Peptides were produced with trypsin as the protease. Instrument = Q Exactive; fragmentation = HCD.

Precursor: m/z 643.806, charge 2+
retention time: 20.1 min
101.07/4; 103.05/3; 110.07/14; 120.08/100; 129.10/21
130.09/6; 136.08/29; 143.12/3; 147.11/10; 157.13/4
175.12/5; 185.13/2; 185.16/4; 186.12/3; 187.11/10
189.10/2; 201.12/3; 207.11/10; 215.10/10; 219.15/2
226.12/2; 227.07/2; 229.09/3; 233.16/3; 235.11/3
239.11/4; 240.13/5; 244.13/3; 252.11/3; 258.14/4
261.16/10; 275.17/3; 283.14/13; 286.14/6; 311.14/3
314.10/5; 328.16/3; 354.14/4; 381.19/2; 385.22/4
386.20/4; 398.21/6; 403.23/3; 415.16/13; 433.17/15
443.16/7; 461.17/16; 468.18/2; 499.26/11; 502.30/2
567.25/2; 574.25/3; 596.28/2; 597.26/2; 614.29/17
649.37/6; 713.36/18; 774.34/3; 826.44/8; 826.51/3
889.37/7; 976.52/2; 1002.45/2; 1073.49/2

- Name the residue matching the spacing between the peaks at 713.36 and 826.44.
  The spacing comes out at 113.08. That corresponds to leucine or isoleucine (L/I), residue mass 113.08.

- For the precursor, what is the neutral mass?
  1285.597 Da, found by subtracting 1.00728 from the m/z and multiplying the difference by 2.

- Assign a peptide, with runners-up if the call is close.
  * [-17.0265]-QDSFLVDTHNK: secure, 99%

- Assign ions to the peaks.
  Imm-Q: 101.07
Imm-H: 110.07
Imm-F: 120.08
y1-H2O: 129.10
y1-NH3: 130.09
y1: 147.11
int(VD-CO): 187.11
int(SF-CO): 207.11
int(VD): 215.10
b2: 227.07
int(SF): 235.11
int(TH): 239.11
y2-NH3: 244.13
int(HN): 252.11
y2: 261.16
b3: 314.10
int(DTH): 354.14
y3-NH3: 381.19
y3: 398.21
a4: 433.17
b4-H2O: 443.16
b4: 461.17
int(DTHN): 468.18
y4: 499.26
b5: 574.25
y5-H2O: 596.28
y5-NH3: 597.26
y5: 614.29
y6: 713.36
y7: 826.44

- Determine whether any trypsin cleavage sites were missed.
  It has none.

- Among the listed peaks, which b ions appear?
  b2, b3, b4 and b5.